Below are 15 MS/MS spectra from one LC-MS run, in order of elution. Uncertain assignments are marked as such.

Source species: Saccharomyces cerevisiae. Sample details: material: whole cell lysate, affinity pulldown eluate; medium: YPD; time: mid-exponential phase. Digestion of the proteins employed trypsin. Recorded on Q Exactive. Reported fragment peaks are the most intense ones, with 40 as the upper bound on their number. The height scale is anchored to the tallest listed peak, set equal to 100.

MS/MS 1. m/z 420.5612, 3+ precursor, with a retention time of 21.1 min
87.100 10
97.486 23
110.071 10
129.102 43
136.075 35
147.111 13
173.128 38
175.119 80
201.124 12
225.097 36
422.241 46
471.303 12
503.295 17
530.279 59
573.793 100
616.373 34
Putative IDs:
1) LSTDSERPAKR: 0.95
Modifications: none
Calculated mass: 1258.6630 Da
Precursor mass error: -0.9 ppm
Peak identities:
y1 +R: 175.119
y4 +PAK: 471.303
y7^2+ +SER: 422.241
y9^2+ +TD: 530.279
y10^2+ +S: 573.793
b2 +LS: 201.124
a2: 173.128

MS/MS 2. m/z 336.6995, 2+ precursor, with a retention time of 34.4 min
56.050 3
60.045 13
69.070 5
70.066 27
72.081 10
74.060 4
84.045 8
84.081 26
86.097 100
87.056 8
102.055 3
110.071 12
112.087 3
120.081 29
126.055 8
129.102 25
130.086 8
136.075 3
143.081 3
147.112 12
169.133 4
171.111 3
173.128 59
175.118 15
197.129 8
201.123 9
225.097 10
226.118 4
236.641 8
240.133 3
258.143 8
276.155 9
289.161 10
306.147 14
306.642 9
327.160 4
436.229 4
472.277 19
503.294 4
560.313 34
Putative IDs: unidentified

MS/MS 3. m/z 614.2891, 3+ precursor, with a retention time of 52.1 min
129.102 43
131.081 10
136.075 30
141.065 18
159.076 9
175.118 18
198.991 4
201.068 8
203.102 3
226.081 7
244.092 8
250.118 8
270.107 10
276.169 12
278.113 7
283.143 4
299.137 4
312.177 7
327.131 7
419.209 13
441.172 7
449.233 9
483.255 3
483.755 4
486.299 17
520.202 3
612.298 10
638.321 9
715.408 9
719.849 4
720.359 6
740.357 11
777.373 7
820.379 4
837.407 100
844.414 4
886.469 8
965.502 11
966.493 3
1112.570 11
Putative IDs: not identified

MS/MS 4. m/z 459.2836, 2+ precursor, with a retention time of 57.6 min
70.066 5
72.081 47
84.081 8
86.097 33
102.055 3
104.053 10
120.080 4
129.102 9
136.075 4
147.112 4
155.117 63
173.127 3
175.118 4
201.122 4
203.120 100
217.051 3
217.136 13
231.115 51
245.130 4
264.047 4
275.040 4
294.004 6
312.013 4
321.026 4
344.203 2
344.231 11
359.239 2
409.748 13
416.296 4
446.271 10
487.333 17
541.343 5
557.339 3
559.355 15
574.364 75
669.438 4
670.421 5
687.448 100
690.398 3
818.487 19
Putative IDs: unassigned

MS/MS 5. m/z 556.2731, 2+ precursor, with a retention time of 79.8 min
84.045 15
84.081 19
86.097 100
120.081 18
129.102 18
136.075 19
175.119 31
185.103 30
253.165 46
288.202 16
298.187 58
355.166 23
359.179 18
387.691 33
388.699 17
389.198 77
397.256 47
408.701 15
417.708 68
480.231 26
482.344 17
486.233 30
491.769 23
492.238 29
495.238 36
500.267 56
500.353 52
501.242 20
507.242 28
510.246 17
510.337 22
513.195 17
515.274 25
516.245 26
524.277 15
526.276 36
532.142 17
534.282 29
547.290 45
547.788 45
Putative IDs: unknown

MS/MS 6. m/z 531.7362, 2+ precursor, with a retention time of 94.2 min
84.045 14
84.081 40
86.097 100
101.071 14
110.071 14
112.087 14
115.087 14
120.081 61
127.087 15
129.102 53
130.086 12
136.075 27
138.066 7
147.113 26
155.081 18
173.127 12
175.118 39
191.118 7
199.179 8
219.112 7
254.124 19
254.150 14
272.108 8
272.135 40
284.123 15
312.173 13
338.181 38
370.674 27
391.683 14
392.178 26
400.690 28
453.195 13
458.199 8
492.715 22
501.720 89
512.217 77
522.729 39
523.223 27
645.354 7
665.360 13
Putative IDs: unassigned

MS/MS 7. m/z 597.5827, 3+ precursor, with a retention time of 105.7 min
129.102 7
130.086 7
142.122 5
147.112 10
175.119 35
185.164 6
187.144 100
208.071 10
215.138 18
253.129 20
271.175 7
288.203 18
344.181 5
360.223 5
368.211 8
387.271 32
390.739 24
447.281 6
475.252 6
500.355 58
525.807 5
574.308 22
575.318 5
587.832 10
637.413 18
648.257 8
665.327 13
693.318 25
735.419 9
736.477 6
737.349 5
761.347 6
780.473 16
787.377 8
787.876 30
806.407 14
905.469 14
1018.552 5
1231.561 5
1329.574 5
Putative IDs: no confident match

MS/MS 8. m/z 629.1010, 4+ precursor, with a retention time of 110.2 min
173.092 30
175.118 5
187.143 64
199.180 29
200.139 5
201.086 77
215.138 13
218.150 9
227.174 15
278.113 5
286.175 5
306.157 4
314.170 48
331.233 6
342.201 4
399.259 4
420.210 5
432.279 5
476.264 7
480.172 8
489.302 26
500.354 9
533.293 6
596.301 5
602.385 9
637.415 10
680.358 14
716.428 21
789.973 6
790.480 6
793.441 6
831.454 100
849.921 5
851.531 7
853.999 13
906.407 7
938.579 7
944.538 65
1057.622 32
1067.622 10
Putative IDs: no reliable match

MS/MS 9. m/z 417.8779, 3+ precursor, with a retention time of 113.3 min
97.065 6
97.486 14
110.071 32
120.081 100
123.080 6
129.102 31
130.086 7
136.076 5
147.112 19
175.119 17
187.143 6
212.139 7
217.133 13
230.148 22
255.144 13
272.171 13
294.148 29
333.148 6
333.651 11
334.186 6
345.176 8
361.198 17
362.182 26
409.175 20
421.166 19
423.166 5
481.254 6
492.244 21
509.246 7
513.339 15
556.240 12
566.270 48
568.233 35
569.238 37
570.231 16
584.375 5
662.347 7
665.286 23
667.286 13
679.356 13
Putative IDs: unidentified

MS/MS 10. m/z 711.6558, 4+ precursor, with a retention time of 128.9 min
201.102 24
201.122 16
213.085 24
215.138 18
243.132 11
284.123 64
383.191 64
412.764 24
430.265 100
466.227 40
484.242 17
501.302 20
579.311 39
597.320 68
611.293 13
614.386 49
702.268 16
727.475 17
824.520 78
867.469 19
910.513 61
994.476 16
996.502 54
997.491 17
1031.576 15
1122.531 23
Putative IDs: unknown

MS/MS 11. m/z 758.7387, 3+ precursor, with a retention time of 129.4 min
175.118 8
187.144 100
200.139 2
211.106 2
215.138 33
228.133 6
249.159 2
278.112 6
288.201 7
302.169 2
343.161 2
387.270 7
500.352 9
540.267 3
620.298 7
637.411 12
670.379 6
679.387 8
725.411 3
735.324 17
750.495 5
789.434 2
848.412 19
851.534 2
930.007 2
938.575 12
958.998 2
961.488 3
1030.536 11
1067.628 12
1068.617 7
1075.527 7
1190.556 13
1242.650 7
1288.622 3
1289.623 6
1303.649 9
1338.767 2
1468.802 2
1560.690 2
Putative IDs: unknown

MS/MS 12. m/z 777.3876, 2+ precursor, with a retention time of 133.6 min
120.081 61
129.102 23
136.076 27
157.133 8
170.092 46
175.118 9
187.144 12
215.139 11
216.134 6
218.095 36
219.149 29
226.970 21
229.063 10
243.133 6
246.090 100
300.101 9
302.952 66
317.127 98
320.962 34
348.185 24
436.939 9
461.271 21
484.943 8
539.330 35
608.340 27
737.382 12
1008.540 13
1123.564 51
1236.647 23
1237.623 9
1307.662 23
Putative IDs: none found

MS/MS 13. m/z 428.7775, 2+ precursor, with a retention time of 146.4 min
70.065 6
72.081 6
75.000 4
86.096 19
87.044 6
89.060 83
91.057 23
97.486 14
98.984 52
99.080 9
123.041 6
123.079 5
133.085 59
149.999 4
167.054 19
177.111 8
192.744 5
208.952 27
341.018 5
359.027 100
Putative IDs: unassigned

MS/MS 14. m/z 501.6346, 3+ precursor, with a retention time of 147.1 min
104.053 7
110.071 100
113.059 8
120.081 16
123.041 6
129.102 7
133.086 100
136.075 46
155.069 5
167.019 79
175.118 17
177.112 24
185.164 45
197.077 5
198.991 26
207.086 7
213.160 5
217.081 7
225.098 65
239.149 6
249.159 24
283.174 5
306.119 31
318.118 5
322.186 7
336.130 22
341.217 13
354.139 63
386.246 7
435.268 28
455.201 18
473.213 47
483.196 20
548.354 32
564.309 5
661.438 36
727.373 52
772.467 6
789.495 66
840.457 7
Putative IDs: none found

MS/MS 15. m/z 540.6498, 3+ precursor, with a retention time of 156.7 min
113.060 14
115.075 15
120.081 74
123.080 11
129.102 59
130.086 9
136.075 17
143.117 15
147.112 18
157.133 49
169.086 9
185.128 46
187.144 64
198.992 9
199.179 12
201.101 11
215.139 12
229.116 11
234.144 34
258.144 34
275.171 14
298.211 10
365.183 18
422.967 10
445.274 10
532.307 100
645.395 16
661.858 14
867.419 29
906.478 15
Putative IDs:
1) LALLFRPPFSIMSK: 0.90
Modifications: none
Calculated mass: 1618.9269 Da
Precursor mass error: +0.4 ppm
Peak identities:
y1 +K: 147.112
y2 +S: 234.144
y3 +M: 365.183
y8: 906.478
b2 +LA: 185.128
b3 +L: 298.211
y1-18: 129.102
y1-17: 130.086
a2: 157.133
imm(F): 120.081